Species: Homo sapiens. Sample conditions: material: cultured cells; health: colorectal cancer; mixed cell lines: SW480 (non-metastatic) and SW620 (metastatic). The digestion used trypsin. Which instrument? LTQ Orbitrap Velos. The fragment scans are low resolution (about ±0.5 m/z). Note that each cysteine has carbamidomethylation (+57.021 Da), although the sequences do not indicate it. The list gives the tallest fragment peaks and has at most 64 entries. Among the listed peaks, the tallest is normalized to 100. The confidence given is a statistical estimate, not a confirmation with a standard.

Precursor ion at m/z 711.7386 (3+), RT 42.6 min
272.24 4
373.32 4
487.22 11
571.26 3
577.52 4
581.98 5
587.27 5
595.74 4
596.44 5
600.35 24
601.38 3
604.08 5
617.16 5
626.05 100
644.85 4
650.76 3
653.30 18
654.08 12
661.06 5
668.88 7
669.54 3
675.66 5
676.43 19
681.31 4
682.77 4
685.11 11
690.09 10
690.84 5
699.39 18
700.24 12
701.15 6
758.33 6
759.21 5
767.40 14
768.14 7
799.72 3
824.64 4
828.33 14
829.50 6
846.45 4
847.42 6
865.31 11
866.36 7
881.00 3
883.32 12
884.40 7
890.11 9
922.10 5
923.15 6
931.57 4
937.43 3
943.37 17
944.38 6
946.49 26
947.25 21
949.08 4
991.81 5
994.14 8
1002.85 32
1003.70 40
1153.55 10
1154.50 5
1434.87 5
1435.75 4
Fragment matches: 272.24 = y2+, 487.22 = y4+, 600.35 = y5+, 828.33 = y7+, 943.37 = y8+, 1153.55 = y10+, 626.05 = y11++, 669.54 = y12++, 846.45 = y15++, 890.11 = y16++, 946.49 = y17++, 1002.85 = y18++, 883.32 = b8+, 595.74 = b11++, 653.30 = b12++, 767.40 = b14++, 931.57 = b17++, 937.43 = y17-H2O++, 994.14 = y18-H2O++, 758.33 = b14-H2O++, 699.39 = y6+ or b6+, 601.38 = y5+ iso1, 829.50 = y7+ iso1, 884.40 = b8+ iso1, 944.38 = y8+ iso1, 1154.50 = y10+ iso1
Potential peptides:
- KLLSKEPSPPIDEVINTPR - very high
Chemical formula: C95H161N25O30; Calculated monoisotopic mass: 2132.1841 Da; Explained intensity: 57%; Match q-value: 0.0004; Protein's organism: Homo sapiens; Observed mass: 2132.194 Da